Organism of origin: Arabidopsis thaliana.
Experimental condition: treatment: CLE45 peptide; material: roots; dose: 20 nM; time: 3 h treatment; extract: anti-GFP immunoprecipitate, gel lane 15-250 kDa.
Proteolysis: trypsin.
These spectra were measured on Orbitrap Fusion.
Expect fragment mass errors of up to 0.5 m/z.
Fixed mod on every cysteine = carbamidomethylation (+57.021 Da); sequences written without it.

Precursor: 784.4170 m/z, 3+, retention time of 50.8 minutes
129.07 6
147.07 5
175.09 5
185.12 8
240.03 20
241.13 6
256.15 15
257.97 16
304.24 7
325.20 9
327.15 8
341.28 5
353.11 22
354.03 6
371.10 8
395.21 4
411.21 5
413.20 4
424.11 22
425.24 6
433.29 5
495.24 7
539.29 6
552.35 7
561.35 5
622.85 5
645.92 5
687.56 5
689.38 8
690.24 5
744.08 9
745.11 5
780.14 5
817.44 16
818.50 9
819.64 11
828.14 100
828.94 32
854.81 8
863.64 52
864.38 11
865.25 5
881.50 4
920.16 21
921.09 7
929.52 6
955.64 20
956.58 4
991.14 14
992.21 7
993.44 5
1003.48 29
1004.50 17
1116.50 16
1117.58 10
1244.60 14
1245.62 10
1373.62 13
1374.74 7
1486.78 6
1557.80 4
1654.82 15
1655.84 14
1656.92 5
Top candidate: EQLAAIAPALEQLWQQKEER, probability 0.99
PTMs: none
Chemical formula: C104H167N29O33
Theoretical neutral mass: 2350.2281 Da
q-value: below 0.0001
Measured neutral mass: 2350.229 Da
Residues the ladder does not order: E1-Q2, K17-E18
Fragment annotation: 175.09 -> y1 | 240.03 -> b2-H2O | 257.97 -> b2 | 304.24 -> y2 | 353.11 -> b3-H2O | 354.03 -> b3-H2O iso1 | 371.10 -> b3 | 424.11 -> b4-H2O | 495.24 -> b5-H2O | 552.35 -> y13³⁺ | 561.35 -> y4 | 622.85 -> y9²⁺ | 687.56 -> y10²⁺ | 689.38 -> y5 | 744.08 -> y11²⁺ | 817.44 -> y6 | 818.50 -> y6 iso1 | 828.14 -> y13²⁺ | 854.81 -> y14-NH3²⁺ or y14-H2O²⁺ | 863.64 -> y14²⁺ | 920.16 -> y15²⁺ | 955.64 -> y16²⁺ | 991.14 -> y17²⁺ | 1003.48 -> y7 | 1004.50 -> y7 iso1 | 1116.50 -> y8 | 1117.58 -> y8 iso1 | 1244.60 -> y9 | 1245.62 -> y9 iso1 | 1373.62 -> y10 | 1374.74 -> y10 iso1 | 1486.78 -> y11 | 1557.80 -> y12 | 1654.82 -> y13 | 1655.84 -> y13 iso1